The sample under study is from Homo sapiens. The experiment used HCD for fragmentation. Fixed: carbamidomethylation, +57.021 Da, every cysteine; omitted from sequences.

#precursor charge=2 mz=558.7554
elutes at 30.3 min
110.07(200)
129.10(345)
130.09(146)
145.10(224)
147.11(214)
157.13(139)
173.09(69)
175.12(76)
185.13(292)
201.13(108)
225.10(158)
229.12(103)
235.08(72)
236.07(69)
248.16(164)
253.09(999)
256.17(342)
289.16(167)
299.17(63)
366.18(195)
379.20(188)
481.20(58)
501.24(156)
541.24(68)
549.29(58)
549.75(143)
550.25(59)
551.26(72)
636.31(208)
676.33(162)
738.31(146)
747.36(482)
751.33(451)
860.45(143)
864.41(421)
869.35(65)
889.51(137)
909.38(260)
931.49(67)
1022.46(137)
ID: DHLDAADMTK
How sure: 99%
Mods: none | Calculated monoisotopic mass: 1115.4917 Da | Mass error: +4.0 ppm | Explained intensity: 60% | Bond coverage: 7 of 9 | Protein match: Heat shock 70 kDa protein 4 (HSPA4, P34932) | Organism: Homo sapiens | Measured neutral mass: 1115.496 Da
Fragment assignments:
110.07 immonium H
129.10 y1-H2O
130.09 y1-NH3
147.11 y1
201.13 LD-CO internal
225.10 a2
229.12 LD internal
235.08 b2-H2O
248.16 y2
253.09 b2
366.18 b3
379.20 y3
481.20 b4
501.24 y9++
549.75 parent-H2O++
550.25 parent-NH3++
636.31 y6
738.31 b7
751.33 y7
864.41 y8
869.35 b8